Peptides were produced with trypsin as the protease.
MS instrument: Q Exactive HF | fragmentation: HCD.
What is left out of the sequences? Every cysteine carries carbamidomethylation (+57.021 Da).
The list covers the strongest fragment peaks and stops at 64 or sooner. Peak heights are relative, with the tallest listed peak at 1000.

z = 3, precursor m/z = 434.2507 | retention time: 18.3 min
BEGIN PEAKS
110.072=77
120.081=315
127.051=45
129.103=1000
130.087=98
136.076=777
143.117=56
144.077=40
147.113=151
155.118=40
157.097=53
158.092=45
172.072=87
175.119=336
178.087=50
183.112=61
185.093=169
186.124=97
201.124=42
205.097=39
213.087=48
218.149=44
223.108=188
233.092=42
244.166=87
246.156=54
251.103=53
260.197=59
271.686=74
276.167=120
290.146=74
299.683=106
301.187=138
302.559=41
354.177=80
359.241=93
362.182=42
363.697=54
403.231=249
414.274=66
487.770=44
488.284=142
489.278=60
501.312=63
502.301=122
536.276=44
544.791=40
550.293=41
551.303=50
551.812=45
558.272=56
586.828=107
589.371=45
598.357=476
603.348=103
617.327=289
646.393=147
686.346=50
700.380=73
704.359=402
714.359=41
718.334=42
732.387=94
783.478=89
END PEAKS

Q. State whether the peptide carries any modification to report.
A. The answer is no.

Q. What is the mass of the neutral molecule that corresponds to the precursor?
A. 1299.730 Da; that is (m/z − 1.00728) times 3.

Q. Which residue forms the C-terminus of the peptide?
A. The residue is lysine (K).

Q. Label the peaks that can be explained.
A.
* 120.081 = b3-H2O++
* 129.103 = y1-H2O
* 130.087 = y1-NH3
* 147.113 = y1
* 183.112 = b2-NH3
* 244.166 = y2
* 299.683 = y6++
* 301.187 = y3
* 354.177 = b4-NH3
* 414.274 = y4
* 501.312 = y5
* 551.303 = y11++
* 558.272 = b6-NH3
* 586.828 = y12++
* 598.357 = y6
* 783.478 = y8

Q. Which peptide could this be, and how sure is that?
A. KAGNFGKPSIGPK (very high)
Likely interfering peptide: DPNGGKETVIDR (3+, m/z 434.22): y1 175.119, b2 213.087, y2 290.146, y3 403.231, y4 502.301, y5 603.348, y6 732.387